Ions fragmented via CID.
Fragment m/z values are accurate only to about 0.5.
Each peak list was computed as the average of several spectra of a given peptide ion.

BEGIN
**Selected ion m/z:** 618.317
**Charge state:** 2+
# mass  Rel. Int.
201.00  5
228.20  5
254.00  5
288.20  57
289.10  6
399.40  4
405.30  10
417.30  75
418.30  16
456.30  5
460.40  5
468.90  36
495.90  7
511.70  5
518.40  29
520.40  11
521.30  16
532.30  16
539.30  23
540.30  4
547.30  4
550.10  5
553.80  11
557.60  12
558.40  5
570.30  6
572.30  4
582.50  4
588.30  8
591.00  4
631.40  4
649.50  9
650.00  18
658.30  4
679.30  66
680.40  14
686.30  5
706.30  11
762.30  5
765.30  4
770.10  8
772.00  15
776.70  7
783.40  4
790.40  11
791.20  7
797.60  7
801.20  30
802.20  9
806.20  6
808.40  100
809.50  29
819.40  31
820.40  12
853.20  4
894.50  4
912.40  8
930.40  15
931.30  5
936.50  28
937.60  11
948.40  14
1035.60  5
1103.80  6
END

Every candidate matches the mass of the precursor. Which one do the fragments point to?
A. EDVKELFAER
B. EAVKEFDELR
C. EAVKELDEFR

Candidate B.

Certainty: 99%
Assigned peaks: 808.40: y6, 417.30: y3, 679.30: y5, 288.20: y2, 468.90: y7^2, 819.40: b7, 518.40: y8^2, 809.50: y6 isotope, 936.50: y7, 539.30: b5-H2O, 418.30: y3 isotope, 532.30: y4, 930.40: b8-H2O, 680.40: y5 isotope, 948.40: b8, 820.40: b7 isotope, 553.80: y9^2, 790.40: y6-H2O, 937.60: y7 isotope, 931.30: b8-H2O isotope, 201.00: b2, 1035.60: y8, 686.30: b6-H2O